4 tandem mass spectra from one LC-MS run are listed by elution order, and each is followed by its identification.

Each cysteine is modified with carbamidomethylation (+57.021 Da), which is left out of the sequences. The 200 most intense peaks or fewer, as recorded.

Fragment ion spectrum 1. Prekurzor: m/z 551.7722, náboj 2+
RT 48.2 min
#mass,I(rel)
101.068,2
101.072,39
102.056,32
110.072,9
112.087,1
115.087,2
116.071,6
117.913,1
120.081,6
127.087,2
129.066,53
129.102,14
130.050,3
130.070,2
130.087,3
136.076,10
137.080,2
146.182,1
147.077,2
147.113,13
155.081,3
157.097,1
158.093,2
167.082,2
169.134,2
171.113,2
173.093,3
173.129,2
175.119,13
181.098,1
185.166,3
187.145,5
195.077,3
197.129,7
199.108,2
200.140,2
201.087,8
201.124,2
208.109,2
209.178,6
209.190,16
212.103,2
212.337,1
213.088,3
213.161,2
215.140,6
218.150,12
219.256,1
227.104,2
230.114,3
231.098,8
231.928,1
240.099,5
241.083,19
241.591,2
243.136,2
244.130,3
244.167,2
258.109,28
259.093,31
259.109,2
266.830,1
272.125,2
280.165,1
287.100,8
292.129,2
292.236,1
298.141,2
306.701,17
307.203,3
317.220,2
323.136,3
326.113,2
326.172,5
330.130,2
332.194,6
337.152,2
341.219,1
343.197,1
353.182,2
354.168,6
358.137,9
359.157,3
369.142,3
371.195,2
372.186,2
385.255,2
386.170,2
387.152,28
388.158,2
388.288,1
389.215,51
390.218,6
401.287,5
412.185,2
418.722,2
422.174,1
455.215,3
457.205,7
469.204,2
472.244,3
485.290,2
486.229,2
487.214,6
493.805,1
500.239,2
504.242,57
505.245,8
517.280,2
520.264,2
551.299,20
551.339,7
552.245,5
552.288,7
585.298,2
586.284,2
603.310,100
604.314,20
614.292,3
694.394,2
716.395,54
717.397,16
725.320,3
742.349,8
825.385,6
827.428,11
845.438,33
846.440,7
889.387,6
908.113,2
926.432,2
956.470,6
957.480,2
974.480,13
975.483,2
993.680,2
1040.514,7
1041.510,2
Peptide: GAEEIVDGNAK - 0.99
Chemical formula: C45H75N13O19
Backbone bonds with an ion: 9 of 10
Interpreted peaks: 603.310 y_6; 504.242 y_5; 716.395 y_7; 129.066 b_2; 389.215 y_4; 101.072 a_2; 845.438 y_8; 102.056 immonium E; 259.093 int(EE); 387.152 b_4; 258.109 b_3; 604.314 y_6 isotope; 241.083 int(EE-H2O); 717.397 y_7 isotope; 129.102 y_1-H2O; 974.480 y_9; 147.113 y_1; 218.150 y_2; 827.428 y_8-H2O; 358.137 int(DGNA); 201.087 int(AE); 287.100 int(DGN); 505.245 y_5 isotope; 231.098 int(EE-CO); 846.440 y_8 isotope; 332.194 y_3; 956.470 y_9-H2O; 215.140 int(EI-CO); 487.214 y_5-NH3; 390.218 y_4 isotope; 240.099 b_3-H2O; 359.157 a_4; 230.114 a_3; 130.087 y_1-NH3; 369.142 b_4-H2O; 185.166 int(IV-CO); 173.093 int(AE-CO); 472.244 a_5; 213.161 int(IV); 500.239 b_5; 201.124 y_2-NH3; 200.140 y_2-H2O; 975.483 y_9 isotope; 585.298 y_6-H2O; 243.136 int(EI); 957.480 y_9-H2O isotope; 330.130 int(AEE); 372.186 y_4-NH3; 130.070 b_2 isotope; 586.284 y_6-NH3; 388.158 b_4 isotope; 486.229 y_5-H2O; 386.170 int(VDGN); 272.125 int(VDG)

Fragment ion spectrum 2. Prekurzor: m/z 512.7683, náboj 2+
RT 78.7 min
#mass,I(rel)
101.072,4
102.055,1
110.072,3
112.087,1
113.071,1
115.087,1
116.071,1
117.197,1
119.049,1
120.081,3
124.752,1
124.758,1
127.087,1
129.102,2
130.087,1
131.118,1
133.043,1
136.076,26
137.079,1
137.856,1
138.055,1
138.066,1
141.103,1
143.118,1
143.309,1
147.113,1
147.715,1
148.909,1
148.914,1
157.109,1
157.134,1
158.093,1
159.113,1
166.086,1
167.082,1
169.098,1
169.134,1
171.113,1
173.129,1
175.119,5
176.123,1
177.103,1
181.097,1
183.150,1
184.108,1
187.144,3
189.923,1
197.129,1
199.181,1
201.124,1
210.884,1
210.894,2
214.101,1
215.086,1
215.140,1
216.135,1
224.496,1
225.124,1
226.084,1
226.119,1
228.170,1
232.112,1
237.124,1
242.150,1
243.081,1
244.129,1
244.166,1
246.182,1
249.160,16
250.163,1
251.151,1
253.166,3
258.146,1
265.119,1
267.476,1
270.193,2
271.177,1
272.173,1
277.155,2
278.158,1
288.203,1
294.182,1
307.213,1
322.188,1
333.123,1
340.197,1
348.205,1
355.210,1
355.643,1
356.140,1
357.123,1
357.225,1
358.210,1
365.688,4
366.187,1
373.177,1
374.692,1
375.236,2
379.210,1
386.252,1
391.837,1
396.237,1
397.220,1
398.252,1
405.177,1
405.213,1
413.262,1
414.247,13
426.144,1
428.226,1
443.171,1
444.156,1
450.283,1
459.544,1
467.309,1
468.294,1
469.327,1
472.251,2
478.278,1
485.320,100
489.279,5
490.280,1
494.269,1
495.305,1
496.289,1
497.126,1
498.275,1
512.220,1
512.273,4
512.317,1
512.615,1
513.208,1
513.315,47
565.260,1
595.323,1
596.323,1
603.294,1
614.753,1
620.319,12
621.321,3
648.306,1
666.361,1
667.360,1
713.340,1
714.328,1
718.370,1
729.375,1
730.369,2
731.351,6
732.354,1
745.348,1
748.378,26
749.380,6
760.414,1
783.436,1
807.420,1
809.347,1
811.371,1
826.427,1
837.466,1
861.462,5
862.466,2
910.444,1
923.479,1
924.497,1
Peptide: YLQMNSLR - 0.99
Chemical formula: C44H73N13O13S
Backbone bonds with an ion: 7 of 7
Interpreted peaks: 136.076 immonium Y; 748.378 y_6; 249.160 a_2; 620.319 y_5; 749.380 y_6 isotope; 731.351 y_6-NH3; 489.279 y_4; 861.462 y_7; 175.119 y_1; 365.688 y_6-H2O^2+; 101.072 immonium Q; 621.321 y_5 isotope; 730.369 y_6-H2O; 277.155 b_2; 270.193 y_2-H2O; 375.236 y_3; 862.466 y_7 isotope; 472.251 y_4-NH3; 732.354 y_6-NH3 isotope; 250.163 a_2 isotope; 137.079 immonium Y isotope; 242.150 int(LQ); 366.187 y_6-H2O^2+ isotope; 490.280 y_4 isotope; 158.093 y_1-NH3; 288.203 y_2; 405.213 b_3; 603.294 y_5-NH3; 112.087 immonium R-NH3; 201.124 int(SL); 173.129 int(SL-CO); 271.177 y_2-NH3; 357.225 y_3-H2O; 358.210 y_3-NH3; 333.123 int(MNS); 176.123 y_1 isotope; 157.109 y_1-H2O; 278.158 b_2 isotope; 374.692 y_6^2+

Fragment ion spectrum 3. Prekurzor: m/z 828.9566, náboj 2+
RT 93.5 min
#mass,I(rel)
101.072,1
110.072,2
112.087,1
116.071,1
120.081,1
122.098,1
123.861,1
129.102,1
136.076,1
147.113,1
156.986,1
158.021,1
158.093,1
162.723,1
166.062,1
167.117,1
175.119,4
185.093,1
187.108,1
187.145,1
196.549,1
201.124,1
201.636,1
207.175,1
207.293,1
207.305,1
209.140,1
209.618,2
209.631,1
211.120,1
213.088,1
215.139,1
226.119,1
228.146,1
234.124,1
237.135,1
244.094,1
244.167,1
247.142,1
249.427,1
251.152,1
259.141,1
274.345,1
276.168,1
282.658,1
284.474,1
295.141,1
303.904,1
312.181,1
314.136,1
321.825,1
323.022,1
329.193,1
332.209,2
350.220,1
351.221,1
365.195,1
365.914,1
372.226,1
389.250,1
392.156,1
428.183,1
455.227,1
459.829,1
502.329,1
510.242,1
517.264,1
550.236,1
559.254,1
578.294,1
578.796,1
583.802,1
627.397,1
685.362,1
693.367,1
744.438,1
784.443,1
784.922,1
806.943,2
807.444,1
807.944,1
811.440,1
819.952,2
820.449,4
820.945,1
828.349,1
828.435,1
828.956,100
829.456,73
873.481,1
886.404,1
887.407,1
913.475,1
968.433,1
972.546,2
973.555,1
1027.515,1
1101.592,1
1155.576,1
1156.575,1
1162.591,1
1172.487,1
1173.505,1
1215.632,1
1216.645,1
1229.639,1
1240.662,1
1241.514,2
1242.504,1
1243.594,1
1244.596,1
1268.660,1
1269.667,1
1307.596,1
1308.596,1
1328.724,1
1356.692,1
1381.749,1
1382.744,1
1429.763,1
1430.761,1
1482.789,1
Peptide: ARTINEVENQILTR - 0.99
Chemical formula: C69H121N23O24
Backbone bonds with an ion: 12 of 13
Interpreted peaks: 828.956 precursor^2+; 829.456 precursor^2+ isotope; 175.119 y_1; 820.449 precursor-NH3^2+; 972.546 y_8; 819.952 precursor-H2O^2+; 744.438 y_6; 1155.576 b_10; 913.475 b_8; 1429.763 y_12; 1215.632 y_10; 1381.749 b_12; 873.481 y_7; 211.120 b_2-NH3; 1482.789 b_13; 1328.724 y_11; 685.362 b_6; 259.141 y_2-NH3; 187.145 int(TI-CO); 228.146 b_2; 1268.660 b_11; 820.945 precursor-NH3^2+ isotope; 158.093 y_1-NH3; 784.443 b_7; 578.294 b_10^2+; 1101.592 y_9; 244.094 int(NE); 1382.744 b_12 isotope; 1430.761 y_12 isotope; 1216.645 y_10 isotope; 973.555 y_8 isotope; 101.072 immonium Q; 1156.575 b_10 isotope; 1269.667 b_11 isotope; 372.226 y_3-NH3; 1240.662 a_11; 502.329 y_4; 578.796 b_10^2+ isotope; 112.087 immonium R-NH3; 215.139 int(TI); 784.922 y_13-NH3^2+; 1027.515 b_9; 329.193 b_3; 276.168 y_2; 389.250 y_3

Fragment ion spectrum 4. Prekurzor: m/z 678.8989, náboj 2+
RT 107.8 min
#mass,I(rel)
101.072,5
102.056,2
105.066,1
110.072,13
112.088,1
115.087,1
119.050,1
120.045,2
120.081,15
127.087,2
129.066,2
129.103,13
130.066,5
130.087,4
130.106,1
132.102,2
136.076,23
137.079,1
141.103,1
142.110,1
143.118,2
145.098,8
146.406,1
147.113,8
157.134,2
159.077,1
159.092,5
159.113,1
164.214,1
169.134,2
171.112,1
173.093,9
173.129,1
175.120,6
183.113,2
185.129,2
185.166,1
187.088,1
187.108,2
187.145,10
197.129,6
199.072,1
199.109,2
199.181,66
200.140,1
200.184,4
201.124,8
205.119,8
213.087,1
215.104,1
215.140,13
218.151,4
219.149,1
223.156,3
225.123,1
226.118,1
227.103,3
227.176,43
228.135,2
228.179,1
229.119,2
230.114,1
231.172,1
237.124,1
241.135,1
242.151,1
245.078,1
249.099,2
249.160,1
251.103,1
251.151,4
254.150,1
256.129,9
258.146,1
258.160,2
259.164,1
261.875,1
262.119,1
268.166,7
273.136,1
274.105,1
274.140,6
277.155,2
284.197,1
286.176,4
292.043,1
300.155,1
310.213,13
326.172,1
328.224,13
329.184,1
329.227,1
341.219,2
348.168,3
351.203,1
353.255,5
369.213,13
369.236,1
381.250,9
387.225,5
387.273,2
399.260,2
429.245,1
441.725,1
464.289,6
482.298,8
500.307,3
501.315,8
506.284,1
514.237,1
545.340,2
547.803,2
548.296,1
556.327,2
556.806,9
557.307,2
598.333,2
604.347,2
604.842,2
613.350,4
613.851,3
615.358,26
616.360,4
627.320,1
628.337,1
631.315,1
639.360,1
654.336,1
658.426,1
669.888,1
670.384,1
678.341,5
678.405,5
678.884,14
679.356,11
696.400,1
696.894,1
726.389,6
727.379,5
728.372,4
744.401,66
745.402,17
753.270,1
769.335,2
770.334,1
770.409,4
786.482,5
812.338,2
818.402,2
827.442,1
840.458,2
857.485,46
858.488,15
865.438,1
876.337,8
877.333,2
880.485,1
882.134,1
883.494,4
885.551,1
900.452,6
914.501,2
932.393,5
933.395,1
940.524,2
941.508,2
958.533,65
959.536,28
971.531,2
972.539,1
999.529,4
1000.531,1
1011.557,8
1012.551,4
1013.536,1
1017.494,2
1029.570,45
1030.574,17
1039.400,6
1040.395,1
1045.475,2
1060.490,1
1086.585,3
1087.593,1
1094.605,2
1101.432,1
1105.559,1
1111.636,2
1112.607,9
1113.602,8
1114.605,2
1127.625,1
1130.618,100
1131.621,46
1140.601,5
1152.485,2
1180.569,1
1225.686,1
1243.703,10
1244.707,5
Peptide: ILTATIENNRVI - 0.99
Chemical formula: C59H105N17O19
Backbone bonds with an ion: 11 of 11
Interpreted peaks: 1130.618 y_10; 199.181 a_2; 744.401 y_6; 958.533 y_8; 857.485 y_7; 1131.621 y_10 isotope; 1029.570 y_9; 227.176 b_2; 959.536 y_8 isotope; 615.358 y_5; 1030.574 y_9 isotope; 745.402 y_6 isotope; 858.488 y_7 isotope; 310.213 b_3-H2O; 328.224 b_3; 215.140 int(LT); 1243.703 y_11; 187.145 int(LT-CO); 1112.607 y_10-H2O; 173.093 int(TA); 556.806 y_10-H2O^2+; 256.129 int(TAT-H2O); 381.250 b_4-H2O; 145.098 int(TA-CO); 501.315 y_4; 1011.557 y_9-H2O; 482.298 b_5-H2O; 1113.602 y_10-H2O isotope; 268.166 int(LTA-H2O); 726.389 y_6-H2O; 274.140 int(TAT); 197.129 int(LT-H2O); 727.379 y_6-NH3; 387.225 int(LTAT); 1244.707 y_11 isotope; 613.350 b_11^2+; 616.360 y_5 isotope; 200.184 a_2 isotope; 286.176 int(LTA); 613.851 b_11^2+ isotope; 500.307 b_5; 387.273 y_3; 1114.605 y_10-H2O 2nd isotope; 598.333 y_5-NH3; 840.458 y_7-NH3; 940.524 y_8-H2O; 604.347 b_11-H2O^2+; 132.102 y_1; 399.260 b_4; 941.508 y_8-NH3; 102.056 immonium E; 557.307 y_10-H2O^2+ isotope; 514.237 int(ENNR); 669.888 precursor-H2O^2+; 228.179 b_2 isotope; 1225.686 b_11; 506.284 y_9-H2O^2+; 670.384 precursor-H2O^2+ isotope; 329.227 b_3 isotope; 429.245 y_7^2+; 231.172 y_2; 112.088 immonium R-NH3

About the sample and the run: Origin (species): Homo sapiens. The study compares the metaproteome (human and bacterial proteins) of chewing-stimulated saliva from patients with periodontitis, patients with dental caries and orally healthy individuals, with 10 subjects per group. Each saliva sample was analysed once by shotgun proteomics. Recorded for this sample: material: stimulated saliva; extract: LysC and trypsin digest; method: nano-LC C18 reversed phase, Q Exactive HF, top12 DDA HCD. Acquired with HCD fragmentation.